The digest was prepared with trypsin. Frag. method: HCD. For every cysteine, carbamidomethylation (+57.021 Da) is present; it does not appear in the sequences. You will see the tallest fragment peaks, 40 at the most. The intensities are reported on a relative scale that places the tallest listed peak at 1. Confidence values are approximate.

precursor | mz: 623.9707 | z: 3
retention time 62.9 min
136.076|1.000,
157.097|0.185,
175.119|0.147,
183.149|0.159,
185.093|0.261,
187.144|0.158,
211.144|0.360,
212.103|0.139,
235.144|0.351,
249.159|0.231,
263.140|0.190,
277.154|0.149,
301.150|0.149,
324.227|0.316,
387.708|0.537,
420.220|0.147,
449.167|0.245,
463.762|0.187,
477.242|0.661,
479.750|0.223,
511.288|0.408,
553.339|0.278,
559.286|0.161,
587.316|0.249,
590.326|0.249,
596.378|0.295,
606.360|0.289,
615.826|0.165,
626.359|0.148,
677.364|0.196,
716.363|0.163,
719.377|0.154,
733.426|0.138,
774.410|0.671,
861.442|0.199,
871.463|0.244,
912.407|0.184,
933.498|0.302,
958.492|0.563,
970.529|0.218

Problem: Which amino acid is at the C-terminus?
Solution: That is arginine (R).

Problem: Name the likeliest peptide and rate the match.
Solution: VYTFTDNAPSPSIGSASR - 99%

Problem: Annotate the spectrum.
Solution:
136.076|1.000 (Y immonium),
157.097|0.185 (int PS-CO),
175.119|0.147 (y1),
183.149|0.159 (unassigned),
185.093|0.261 (int PS),
187.144|0.158 (unassigned),
211.144|0.360 (unassigned),
212.103|0.139 (unassigned),
235.144|0.351 (a2),
249.159|0.231 (unassigned),
263.140|0.190 (b2),
277.154|0.149 (unassigned),
301.150|0.149 (unassigned),
324.227|0.316 (unassigned),
387.708|0.537 (y8^2),
420.220|0.147 (y4),
449.167|0.245 (unassigned),
463.762|0.187 (unassigned),
477.242|0.661 (y5),
479.750|0.223 (y10^2),
511.288|0.408 (unassigned),
553.339|0.278 (unassigned),
559.286|0.161 (unassigned),
587.316|0.249 (unassigned),
590.326|0.249 (y6),
596.378|0.295 (unassigned),
606.360|0.289 (unassigned),
615.826|0.165 (unassigned),
626.359|0.148 (unassigned),
677.364|0.196 (y7),
716.363|0.163 (unassigned),
719.377|0.154 (unassigned),
733.426|0.138 (unassigned),
774.410|0.671 (y8),
861.442|0.199 (y9),
871.463|0.244 (unassigned),
912.407|0.184 (b8),
933.498|0.302 (unassigned),
958.492|0.563 (y10),
970.529|0.218 (unassigned)

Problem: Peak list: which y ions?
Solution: y1, y4, y5, y6, y7, y8, y9 and y10.

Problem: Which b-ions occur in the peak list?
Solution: b2 and b8.

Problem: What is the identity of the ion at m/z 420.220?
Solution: m/z: 420.220 | Ion: y4 | Description: the last 4 residues (SASR), charge 1+